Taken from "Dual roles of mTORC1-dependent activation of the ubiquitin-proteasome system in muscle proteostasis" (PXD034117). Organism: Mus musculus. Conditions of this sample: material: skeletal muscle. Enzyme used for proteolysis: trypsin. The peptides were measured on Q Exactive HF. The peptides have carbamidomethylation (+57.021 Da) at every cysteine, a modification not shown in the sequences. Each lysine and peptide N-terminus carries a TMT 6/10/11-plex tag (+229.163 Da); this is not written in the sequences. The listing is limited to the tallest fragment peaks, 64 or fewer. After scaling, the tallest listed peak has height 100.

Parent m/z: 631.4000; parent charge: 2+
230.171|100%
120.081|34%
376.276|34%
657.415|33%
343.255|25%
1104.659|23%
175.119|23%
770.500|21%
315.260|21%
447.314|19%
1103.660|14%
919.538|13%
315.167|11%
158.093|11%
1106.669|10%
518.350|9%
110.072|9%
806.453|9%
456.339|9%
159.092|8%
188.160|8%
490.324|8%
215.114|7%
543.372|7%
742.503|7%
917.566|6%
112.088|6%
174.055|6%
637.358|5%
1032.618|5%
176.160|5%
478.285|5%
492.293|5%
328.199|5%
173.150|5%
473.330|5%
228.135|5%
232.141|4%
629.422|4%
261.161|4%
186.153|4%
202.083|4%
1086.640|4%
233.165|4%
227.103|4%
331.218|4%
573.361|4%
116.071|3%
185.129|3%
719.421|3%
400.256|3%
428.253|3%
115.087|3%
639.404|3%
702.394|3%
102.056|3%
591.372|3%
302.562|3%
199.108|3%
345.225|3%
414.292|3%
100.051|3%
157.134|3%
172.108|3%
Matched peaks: 175.119 (y1 +R), 232.141 (y2 +G), 345.225 (y3 +L), 492.293 (y4 +F), 719.421 (y6 +NL), 806.453 (y7 +S), 919.538 (y8 +I), 343.255 (b1 +I), 456.339 (b2 +I), 543.372 (b3 +S), 657.415 (b4 +N), 770.500 (b5 +L), 917.566 (b6 +F), 158.093 (y1-NH3), 215.114 (y2-NH3), 328.199 (y3-NH3), 702.394 (y6-NH3), 639.404 (b4-H2O), 315.260 (a1), 629.422 (a4), 742.503 (a5), 315.167 (internal ISN), 428.253 (internal ISNL), 112.088 (immonium R-NH3), 120.081 (immonium F), 230.171 (intact tag)
Best candidate: IISNLFLGR, 0.99
Error: +7.7 ppm
Matched intensity: 60%
Cleavages seen: 8 of 8
Protein: Unconventional myosin-XVIIIa (Myo18a, Q9JMH9)
Residues: 965-973
Species: Mus musculus
Observed mass: 1260.785 Da